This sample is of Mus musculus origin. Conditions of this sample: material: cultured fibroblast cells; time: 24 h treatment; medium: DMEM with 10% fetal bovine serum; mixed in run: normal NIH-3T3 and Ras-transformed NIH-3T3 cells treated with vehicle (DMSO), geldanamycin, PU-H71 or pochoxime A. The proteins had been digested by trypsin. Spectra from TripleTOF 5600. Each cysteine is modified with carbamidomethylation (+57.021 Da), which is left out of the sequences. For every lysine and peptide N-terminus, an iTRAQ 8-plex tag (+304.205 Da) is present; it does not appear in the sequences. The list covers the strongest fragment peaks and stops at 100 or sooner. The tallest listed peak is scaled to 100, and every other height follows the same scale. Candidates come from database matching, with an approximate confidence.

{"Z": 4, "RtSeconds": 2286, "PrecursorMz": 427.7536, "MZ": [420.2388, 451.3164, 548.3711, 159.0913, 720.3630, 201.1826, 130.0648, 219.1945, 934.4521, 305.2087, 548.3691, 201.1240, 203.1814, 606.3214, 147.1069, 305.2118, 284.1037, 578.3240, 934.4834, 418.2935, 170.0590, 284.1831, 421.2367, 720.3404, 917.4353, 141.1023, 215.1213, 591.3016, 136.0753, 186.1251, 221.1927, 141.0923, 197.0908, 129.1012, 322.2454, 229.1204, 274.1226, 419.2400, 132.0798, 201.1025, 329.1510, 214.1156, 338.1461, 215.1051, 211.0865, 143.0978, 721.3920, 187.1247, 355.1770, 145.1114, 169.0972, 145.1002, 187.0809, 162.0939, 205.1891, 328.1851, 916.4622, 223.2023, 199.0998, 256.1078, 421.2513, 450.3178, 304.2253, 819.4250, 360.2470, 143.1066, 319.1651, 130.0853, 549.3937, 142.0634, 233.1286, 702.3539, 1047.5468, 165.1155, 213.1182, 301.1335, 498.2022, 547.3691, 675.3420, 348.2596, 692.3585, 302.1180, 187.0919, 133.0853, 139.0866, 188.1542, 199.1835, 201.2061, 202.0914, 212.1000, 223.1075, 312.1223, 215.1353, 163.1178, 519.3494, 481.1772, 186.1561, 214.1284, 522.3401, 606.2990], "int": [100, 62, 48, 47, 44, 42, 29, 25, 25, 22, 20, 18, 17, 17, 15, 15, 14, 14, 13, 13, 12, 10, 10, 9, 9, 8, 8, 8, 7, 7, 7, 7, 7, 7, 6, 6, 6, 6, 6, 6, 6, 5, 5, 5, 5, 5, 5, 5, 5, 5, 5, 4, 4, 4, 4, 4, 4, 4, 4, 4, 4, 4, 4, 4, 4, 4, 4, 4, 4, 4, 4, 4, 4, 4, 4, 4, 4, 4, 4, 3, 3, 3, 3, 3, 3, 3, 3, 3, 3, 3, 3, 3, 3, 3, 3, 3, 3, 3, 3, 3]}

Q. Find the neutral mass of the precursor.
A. 1706.985 Da [(m/z − 1.00728) × 4].

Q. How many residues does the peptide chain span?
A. 9 residues long.

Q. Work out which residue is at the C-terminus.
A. Lysine, K.

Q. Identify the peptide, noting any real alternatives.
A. DWNVDLIPK
How sure: confident, 99%

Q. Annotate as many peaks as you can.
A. 420.2388 -> b1, 451.3164 -> y1, 548.3711 -> y2, 159.0913 -> imm W, 720.3630 -> b3, 934.4521 -> b5, 606.3214 -> b2, 305.2118 -> intact tag, 578.3240 -> a2, 917.4353 -> b5-NH3, 328.1851 -> VDL internal, 916.4622 -> b5-H2O, 819.4250 -> b4, 702.3539 -> b3-H2O, 1047.5468 -> b6, 692.3585 -> a3

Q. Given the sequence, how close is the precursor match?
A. The m/z calculates to 427.7527, so the error is +2.1 ppm.

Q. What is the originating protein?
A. Rab GDP dissociation inhibitor alpha (Gdi1, P50396), residues 71 to 79; it is shared, with other genes numbering 1.